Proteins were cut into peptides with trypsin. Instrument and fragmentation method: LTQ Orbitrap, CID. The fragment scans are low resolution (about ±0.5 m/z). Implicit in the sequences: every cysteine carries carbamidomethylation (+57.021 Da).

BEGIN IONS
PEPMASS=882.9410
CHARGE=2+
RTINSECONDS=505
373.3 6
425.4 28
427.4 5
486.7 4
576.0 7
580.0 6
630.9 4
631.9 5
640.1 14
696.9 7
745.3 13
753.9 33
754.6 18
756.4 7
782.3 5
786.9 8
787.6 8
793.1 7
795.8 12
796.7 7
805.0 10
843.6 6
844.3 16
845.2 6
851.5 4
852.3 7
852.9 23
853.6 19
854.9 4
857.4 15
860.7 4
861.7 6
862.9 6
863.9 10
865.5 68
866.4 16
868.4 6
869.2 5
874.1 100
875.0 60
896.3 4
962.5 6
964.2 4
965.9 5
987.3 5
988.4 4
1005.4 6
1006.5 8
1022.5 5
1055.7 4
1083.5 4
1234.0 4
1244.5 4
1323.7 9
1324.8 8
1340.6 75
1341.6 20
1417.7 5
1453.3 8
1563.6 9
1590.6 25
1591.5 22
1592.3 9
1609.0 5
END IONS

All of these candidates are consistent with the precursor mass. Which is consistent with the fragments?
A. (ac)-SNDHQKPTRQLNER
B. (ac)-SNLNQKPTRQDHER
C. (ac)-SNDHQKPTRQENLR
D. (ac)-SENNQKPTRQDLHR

(ac)-SENNQKPTRQDLHR, listed as D.

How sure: 99%
What each peak is: 425.4 -> y3, 1022.5 -> y8, 576.0 -> y9^2, 640.1 -> y10^2, 696.9 -> y11^2, 753.9 -> y12^2, 1340.6 -> b11, 1590.6 -> b13, 795.8 -> b13^2, 1005.4 -> y8-NH3, 1323.7 -> b11-NH3, 874.1 -> precursor-H2O^2, 1324.8 -> b11-NH3 13C, 1341.6 -> b11 13C, 1591.5 -> b13 13C